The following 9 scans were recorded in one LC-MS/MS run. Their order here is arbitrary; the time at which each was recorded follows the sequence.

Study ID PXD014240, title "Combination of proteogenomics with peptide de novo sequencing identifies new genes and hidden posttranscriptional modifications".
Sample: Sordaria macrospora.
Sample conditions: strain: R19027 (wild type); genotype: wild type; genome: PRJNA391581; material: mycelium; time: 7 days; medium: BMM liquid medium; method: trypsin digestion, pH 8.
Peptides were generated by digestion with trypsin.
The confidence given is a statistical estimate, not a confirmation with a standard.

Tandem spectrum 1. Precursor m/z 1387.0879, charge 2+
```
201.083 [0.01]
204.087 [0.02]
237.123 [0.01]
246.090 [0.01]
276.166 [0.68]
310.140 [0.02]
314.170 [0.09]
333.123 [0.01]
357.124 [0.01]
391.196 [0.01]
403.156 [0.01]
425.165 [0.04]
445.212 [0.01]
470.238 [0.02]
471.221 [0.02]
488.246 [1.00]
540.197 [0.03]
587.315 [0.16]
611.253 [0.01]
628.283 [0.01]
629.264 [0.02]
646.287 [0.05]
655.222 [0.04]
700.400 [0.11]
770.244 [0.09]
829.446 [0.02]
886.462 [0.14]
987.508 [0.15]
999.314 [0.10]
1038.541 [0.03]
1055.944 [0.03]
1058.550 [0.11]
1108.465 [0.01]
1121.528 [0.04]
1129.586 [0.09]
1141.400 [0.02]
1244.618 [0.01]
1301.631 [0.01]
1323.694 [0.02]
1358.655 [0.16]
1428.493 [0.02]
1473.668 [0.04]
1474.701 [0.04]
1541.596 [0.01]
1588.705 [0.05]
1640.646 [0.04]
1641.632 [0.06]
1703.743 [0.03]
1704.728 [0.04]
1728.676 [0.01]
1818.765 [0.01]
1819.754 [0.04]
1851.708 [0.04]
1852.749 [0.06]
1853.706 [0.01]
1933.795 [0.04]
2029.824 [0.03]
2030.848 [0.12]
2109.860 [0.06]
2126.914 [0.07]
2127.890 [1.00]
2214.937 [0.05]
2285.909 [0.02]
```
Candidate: LAEMNSPPDDDDDGGDAATGELVPDTR 99%
What each peak is: int MN (246.090); y2+ (276.166); int PPD (310.140); b3+ (314.170); int MNS (333.123); y3+ (391.196); int PPDD (425.165); b4+ (445.212); y4-H2O+ (470.238); y4-NH3+ (471.221); y4+ (488.246); int PPDDD (540.197); y5+ (587.315); b6-H2O+ (628.283); b6-NH3+ (629.264); b6+ (646.287); int PPDDDD (655.222); y6+ (700.400); y7+ (829.446); y8+ (886.462); y9+ (987.508); y21-NH3++ (1055.944); y10+ (1058.550); y11+ (1129.586); y12+ (1244.618); y13+ (1301.631); y14+ (1358.655); y15+ (1473.668); y16+ (1588.705); y17+ (1703.743); y18+ (1818.765); y19+ (1933.795); y20+ (2030.848); y21-H2O+ (2109.860); y21+ (2127.890); y22+ (2214.937); b23+ (2285.909)
Recorded at 55.1 min

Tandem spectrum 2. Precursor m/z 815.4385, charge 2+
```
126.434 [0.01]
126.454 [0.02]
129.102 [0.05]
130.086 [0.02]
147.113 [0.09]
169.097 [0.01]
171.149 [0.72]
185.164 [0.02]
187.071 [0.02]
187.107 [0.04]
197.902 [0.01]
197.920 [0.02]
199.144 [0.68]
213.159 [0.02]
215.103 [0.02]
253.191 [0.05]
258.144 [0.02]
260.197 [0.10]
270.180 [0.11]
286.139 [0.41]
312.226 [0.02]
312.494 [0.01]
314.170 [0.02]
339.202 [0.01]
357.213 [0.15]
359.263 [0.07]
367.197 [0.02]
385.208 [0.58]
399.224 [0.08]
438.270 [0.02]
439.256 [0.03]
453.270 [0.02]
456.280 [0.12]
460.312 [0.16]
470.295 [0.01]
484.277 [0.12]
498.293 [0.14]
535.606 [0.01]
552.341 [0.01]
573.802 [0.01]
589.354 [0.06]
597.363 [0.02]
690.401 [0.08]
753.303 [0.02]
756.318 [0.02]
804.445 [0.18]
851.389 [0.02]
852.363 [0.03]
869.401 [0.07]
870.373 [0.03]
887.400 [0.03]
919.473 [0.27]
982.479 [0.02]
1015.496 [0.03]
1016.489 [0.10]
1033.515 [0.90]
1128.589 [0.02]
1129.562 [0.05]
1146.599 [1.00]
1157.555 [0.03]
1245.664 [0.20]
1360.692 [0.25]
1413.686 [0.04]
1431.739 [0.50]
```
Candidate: VVADVLNDNTETVLK 99%
What each peak is: y1-H2O+ (129.102); y1-NH3+ (130.086); y1+ (147.113); a2+ (171.149); int VL-CO (185.164); int AD (187.071); int DV-CO (187.107); b2+ (199.144); int VL (213.159); int DV (215.103); y2+ (260.197); b3+ (270.180); int VAD (286.139); a4+ (357.213); y3+ (359.263); b4-H2O+ (367.197); b4+ (385.208); int ADVL (399.224); a5+ (456.280); y4+ (460.312); b5+ (484.277); y10++ (573.802); y5+ (589.354); b6+ (597.363); y6+ (690.401); y7+ (804.445); y8+ (919.473); y9-H2O+ (1015.496); y9-NH3+ (1016.489); y9+ (1033.515); y10-H2O+ (1128.589); y10-NH3+ (1129.562); y10+ (1146.599); y11+ (1245.664); y12+ (1360.692); y13+ (1431.739)
Recorded at 54.0 min

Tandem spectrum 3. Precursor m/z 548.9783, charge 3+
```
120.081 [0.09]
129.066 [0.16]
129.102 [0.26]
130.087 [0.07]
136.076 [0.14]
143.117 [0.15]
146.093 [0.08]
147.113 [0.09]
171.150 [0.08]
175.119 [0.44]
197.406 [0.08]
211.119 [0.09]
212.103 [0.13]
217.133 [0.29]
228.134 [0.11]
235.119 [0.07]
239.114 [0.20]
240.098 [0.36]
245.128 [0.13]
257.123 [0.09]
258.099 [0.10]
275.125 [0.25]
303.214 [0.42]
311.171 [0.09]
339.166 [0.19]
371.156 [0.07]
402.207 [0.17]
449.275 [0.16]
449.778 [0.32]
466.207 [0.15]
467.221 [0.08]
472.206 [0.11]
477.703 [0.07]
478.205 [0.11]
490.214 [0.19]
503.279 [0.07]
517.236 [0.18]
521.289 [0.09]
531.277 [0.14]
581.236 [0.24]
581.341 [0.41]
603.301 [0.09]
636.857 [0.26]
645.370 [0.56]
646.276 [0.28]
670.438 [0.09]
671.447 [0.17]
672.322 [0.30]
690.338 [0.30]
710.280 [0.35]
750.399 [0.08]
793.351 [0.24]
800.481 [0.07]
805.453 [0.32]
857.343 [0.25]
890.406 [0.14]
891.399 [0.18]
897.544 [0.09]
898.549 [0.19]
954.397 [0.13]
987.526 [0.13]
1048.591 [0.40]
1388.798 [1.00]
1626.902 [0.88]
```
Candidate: QQVQLSRPLYEKR 99%
What each peak is: Y immonium (136.076); y1+ (175.119); b2-H2O+ (239.114); b2-NH3+ (240.098); b2+ (257.123); y2+ (303.214); b3-NH3+ (339.166); b4-NH3+ (467.221); y9++ (581.341); y10-NH3++ (636.857); y10++ (645.370); y6+ (805.453); y8+ (1048.591); y11+ (1388.798)
Looks chimeric with: HHNTLSPFEDSM(ox)GR [z=3] - b2+ (275.125); y4+ (466.207); b4+ (490.214); y5+ (581.236); b5+ (603.301); y6+ (710.280); y7+ (857.343); y8+ (954.397)
Recorded at 17.7 min

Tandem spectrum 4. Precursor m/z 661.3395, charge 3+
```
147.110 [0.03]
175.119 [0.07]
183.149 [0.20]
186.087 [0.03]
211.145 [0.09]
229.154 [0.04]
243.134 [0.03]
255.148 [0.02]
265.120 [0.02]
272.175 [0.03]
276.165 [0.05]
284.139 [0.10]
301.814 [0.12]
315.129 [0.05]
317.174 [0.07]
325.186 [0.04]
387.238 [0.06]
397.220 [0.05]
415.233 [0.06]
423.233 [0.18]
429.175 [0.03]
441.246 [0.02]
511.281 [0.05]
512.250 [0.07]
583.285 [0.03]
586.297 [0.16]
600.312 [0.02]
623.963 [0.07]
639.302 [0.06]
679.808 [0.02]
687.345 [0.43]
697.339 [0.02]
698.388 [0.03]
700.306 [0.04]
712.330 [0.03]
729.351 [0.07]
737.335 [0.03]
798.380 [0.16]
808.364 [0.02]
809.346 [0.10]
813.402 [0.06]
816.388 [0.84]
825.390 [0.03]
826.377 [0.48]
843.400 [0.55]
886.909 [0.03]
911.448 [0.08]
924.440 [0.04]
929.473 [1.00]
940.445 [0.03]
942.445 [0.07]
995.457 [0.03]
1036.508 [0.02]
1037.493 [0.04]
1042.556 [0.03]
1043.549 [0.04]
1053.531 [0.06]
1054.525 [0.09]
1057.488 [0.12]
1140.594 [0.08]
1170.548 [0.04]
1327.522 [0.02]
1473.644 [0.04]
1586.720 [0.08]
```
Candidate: FGPINAENPLIETYFTR 99%
What each peak is: y1+ (175.119); int PI-CO (183.149); int NA (186.087); int PI (211.145); int IE (243.134); int TY (265.120); y2+ (276.165); b3-H2O+ (284.139); int NAE (315.129); int PIN (325.186); a4+ (387.238); b4-H2O+ (397.220); b4+ (415.233); y3+ (423.233); int NAEN (429.175); b5-NH3+ (512.250); b6-NH3+ (583.285); y4+ (586.297); b6+ (600.312); y5+ (687.345); b7-NH3+ (712.330); b7+ (729.351); y6-H2O+ (798.380); y6+ (816.388); b8-H2O+ (825.390); b8-NH3+ (826.377); b8+ (843.400); y7-H2O+ (911.448); y7+ (929.473); b9+ (940.445); b10-NH3+ (1036.508); y8+ (1042.556); b10+ (1053.531)
Recorded at 87.0 min

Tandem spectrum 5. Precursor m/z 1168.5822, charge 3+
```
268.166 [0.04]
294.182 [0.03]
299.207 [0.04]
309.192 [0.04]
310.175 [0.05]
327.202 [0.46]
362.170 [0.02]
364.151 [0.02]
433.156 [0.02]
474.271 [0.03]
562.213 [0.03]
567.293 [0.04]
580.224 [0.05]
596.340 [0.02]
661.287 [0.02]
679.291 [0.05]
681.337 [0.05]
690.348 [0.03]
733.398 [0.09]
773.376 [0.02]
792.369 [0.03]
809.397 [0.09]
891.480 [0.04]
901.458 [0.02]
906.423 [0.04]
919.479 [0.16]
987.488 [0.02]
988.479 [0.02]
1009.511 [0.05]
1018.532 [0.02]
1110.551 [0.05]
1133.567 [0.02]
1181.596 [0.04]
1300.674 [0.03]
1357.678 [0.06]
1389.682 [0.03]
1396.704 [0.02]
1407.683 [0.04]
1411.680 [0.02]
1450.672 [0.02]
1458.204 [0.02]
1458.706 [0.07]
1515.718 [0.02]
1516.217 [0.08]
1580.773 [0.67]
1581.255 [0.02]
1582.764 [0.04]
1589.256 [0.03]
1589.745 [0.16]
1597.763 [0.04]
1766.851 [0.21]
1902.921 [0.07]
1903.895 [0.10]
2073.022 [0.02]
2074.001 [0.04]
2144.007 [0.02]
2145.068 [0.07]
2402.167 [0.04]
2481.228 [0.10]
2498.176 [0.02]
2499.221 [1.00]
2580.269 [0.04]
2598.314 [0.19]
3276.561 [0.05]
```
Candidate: NLVFDTTDVPGTVAGLHWPSSQATSIQNC(cam)IFK 99%
What each peak is: y2+ (294.182); a3+ (299.207); b3-H2O+ (309.192); b3-NH3+ (310.175); b3+ (327.202); int VFD (362.170); int FDT (364.151); int DTTD (433.156); b4+ (474.271); y4+ (567.293); y5+ (681.337); b6+ (690.348); b7-H2O+ (773.376); y6-NH3+ (792.369); y6+ (809.397); b8+ (906.423); b9-H2O+ (987.488); b9-NH3+ (988.479); y8+ (1009.511); y9+ (1110.551); y10+ (1181.596); y12+ (1396.704); y26++ (1407.683); y27++ (1458.204); y27++ isotope (1458.706); y28++ (1515.718); y14+ (1580.773); y29++ (1589.256); y15+ (1766.851); y16+ (1903.895); y18+ (2074.001); y19+ (2145.068); y22+ (2402.167); y23-H2O+ (2481.228); y23+ (2499.221); y24-H2O+ (2580.269); y24+ (2598.314); y30+ (3276.561)
Recorded at 90.6 min

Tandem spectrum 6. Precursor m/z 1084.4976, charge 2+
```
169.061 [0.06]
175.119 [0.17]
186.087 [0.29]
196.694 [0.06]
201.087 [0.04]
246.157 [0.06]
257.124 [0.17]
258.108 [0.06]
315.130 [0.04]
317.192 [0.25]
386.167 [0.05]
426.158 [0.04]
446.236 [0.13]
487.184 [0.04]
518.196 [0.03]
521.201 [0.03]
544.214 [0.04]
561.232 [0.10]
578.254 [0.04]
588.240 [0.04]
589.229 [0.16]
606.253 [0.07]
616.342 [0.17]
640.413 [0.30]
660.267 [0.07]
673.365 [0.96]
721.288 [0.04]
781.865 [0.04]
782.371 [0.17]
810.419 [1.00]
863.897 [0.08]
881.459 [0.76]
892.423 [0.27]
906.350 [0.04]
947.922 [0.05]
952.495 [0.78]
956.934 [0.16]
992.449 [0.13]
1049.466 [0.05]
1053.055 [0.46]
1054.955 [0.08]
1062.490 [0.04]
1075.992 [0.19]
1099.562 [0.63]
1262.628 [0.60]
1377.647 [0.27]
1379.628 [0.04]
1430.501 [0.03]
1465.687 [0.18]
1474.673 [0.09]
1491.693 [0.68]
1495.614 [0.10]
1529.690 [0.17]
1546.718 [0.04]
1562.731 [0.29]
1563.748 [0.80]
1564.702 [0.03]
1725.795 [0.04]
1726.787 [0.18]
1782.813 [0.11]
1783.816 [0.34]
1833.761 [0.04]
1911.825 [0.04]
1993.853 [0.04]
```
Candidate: ANAEGYANDYFAAHGGIEAAR 99%
What each peak is: b2-NH3+ (169.061); y1+ (175.119); b2+ (186.087); int AE (201.087); y2+ (246.157); b3+ (257.124); int AEG (258.108); int NAE (315.130); y3+ (317.192); b4+ (386.167); b5-NH3+ (426.158); y4+ (446.236); a6+ (578.254); b6-H2O+ (588.240); b6-NH3+ (589.229); b6+ (606.253); y6+ (616.342); b7-NH3+ (660.267); y7+ (673.365); y15++ (781.865); y8+ (810.419); y9+ (881.459); b9+ (906.350); y18-NH3++ (947.922); y10+ (952.495); p-NH3++ (1075.992); y11+ (1099.562); y12+ (1262.628); y13+ (1377.647); y14-NH3+ (1474.673); y14+ (1491.693); b14+ (1495.614); y15+ (1562.731); y16+ (1725.795); y17+ (1782.813); b18-H2O+ (1833.761); b20+ (1993.853)
Recorded at 43.8 min

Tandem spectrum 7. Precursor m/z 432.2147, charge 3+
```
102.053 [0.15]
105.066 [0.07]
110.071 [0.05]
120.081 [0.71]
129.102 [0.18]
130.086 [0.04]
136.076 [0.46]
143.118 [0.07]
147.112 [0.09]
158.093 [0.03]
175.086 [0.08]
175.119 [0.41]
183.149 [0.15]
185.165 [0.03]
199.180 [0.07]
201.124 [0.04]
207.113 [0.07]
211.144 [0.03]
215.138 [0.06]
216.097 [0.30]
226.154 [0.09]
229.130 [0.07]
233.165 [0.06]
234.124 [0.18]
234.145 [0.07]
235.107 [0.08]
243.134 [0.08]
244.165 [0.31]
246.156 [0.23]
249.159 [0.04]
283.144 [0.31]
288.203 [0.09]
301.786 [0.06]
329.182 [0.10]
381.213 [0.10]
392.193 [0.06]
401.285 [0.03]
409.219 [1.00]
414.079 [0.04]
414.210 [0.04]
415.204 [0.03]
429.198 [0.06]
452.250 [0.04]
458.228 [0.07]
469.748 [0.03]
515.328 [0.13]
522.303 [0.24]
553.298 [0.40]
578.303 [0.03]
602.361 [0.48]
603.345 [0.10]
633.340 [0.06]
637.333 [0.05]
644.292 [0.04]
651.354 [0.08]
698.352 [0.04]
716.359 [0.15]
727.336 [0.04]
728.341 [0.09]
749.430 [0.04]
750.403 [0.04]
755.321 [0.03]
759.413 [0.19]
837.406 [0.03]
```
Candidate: SQLEADEIYAR 99%
What each peak is: Y immonium (136.076); y1-NH3+ (158.093); y1+ (175.119); b2+ (216.097); y2-NH3+ (229.130); y2+ (246.156); b3+ (329.182); y3-NH3+ (392.193); y3+ (409.219); int LEAD (429.198); b4+ (458.228); y4+ (522.303); y5-H2O+ (633.340); b6+ (644.292); b7-H2O+ (755.321); y7+ (837.406)
Looks chimeric with: NFSNILR [z=2] - y2+ (288.203); y3+ (401.285); y4+ (515.328); y5+ (602.361); y6+ (749.430)
Recorded at 35.1 min

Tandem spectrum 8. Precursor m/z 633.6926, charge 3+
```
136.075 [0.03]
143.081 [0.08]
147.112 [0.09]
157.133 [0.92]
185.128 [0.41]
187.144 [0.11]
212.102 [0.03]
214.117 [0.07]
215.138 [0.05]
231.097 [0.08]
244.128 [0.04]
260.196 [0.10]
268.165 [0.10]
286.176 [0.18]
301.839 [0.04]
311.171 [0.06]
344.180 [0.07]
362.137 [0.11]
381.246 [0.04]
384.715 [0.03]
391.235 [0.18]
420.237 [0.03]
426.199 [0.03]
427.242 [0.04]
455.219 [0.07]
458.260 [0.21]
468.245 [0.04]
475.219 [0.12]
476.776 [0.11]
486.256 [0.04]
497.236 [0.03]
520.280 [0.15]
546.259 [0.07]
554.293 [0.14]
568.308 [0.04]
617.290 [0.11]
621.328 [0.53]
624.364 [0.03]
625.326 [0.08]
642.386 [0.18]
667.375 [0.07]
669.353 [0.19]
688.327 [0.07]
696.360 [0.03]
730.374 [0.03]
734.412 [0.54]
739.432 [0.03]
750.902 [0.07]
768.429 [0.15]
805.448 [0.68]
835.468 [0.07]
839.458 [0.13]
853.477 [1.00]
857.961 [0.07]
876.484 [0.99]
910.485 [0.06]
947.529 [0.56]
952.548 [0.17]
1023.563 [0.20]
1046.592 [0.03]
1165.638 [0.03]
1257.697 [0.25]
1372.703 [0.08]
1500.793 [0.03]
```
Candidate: AITIKDPNVAAAITEMIK 99%
What each peak is: int AA (143.081); y1+ (147.112); a2+ (157.133); b2+ (185.128); int IT-CO (187.144); int PN (212.102); int NV (214.117); int IT (215.138); int TE (231.097); int KD (244.128); y2+ (260.196); b3-H2O+ (268.165); b3+ (286.176); y5++ (311.171); int ITE (344.180); int TEM (362.137); b4-H2O+ (381.246); y3+ (391.235); int DPNV (426.199); b8++ (427.242); int TIKD (458.260); int ITEM (475.219); b9++ (476.776); y4+ (520.280); y5+ (621.328); b6-H2O+ (624.364); b6+ (642.386); y6+ (734.412); b7+ (739.432); y14++ (750.902); y7+ (805.448); b8-H2O+ (835.468); b8+ (853.477); y16++ (857.961); y8+ (876.484); y9+ (947.529); b9+ (952.548); y10+ (1046.592); y12+ (1257.697); y13+ (1372.703); y14+ (1500.793)
Recorded at 75.0 min

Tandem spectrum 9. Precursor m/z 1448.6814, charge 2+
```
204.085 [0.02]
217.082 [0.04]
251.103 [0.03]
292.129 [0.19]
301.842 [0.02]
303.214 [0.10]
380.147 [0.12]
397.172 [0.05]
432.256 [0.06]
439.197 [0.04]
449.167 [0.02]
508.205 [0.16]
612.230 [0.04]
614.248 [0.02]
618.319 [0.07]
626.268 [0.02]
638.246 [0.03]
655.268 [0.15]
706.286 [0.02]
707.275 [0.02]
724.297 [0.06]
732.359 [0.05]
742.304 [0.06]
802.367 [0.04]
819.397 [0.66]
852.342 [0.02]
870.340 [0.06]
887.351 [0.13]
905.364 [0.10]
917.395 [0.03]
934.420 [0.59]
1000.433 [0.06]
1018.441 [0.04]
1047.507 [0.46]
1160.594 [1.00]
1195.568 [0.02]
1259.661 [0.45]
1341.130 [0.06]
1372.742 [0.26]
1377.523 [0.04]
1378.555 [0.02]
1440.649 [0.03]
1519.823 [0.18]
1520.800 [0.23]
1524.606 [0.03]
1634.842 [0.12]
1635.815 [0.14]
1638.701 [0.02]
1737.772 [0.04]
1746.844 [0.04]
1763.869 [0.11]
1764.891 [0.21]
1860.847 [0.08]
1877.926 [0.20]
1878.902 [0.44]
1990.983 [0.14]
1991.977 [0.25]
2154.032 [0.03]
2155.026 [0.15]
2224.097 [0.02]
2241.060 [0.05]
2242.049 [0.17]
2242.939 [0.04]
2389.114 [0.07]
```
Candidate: TDYQFSYIDEDFLVLIDSNGEEKR 99%
What each peak is: b2+ (217.082); int SY (251.103); int YQ (292.129); y2+ (303.214); b3+ (380.147); y3+ (432.256); int YQF (439.197); b4+ (508.205); y5+ (618.319); b5-NH3+ (638.246); b5+ (655.268); b6-H2O+ (724.297); y6+ (732.359); b6+ (742.304); y7-NH3+ (802.367); y7+ (819.397); b7-H2O+ (887.351); b7+ (905.364); y8-NH3+ (917.395); y8+ (934.420); b8-H2O+ (1000.433); b8+ (1018.441); y9+ (1047.507); y10+ (1160.594); y11+ (1259.661); y12+ (1372.742); b11+ (1377.523); y13+ (1519.823); b12+ (1524.606); y14+ (1634.842); y15-NH3+ (1746.844); y15+ (1763.869); y16+ (1878.902); y17+ (1991.977); y18+ (2155.026); y19-H2O+ (2224.097); y19+ (2242.049); y20+ (2389.114)
Recorded at 96.1 min